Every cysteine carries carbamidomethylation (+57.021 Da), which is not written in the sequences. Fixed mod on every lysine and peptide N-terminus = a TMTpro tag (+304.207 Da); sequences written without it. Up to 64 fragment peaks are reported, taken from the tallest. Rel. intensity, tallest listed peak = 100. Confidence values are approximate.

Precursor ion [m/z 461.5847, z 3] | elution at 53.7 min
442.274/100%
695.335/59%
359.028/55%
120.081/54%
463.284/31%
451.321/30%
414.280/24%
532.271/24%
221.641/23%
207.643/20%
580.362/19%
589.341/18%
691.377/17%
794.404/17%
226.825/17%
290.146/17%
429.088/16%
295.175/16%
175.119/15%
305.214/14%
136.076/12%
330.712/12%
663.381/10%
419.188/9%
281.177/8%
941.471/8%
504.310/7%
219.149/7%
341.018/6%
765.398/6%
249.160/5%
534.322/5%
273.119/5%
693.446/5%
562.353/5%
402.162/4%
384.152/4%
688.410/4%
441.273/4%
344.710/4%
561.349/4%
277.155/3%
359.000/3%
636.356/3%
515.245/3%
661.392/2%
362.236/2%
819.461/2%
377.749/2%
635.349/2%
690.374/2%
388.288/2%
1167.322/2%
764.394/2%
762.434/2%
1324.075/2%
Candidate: HFVYLEDR, high, 99%
Calculated monoisotopic mass: 1381.7315 Da
Precursor mass error: +0.6 ppm
Order not fixed by the main ion series: none
Labelled peaks: {"immonium F": 120.081, "immonium Y": 136.076, "y1": 175.119, "b1++": 221.641, "internal-YL-CO": 249.160, "y2-NH3": 273.119, "internal-YL": 277.155, "y2": 290.146, "b2++": 295.175, "intact tag": 305.214, "b3++": 344.710, "y3-NH3": 402.162, "a1": 414.280, "y3": 419.188, "b1": 442.274, "y4-NH3": 515.245, "y4": 532.271, "a2": 561.349, "b2": 589.341, "b3": 688.410, "y5": 695.335, "y6": 794.404, "y7": 941.471}

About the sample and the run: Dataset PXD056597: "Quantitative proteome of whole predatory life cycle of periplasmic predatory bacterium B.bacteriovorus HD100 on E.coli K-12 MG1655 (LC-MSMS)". The specimen is from Bdellovibrio bacteriovorus HD100. Recorded for this sample: strain: HD100 and K-12 MG1655; material: cell pellet; genotype: wild type; medium: Ca/HEPES buffer. The digesting enzyme was trypsin. For these measurements the instrument was Orbitrap Fusion Lumos.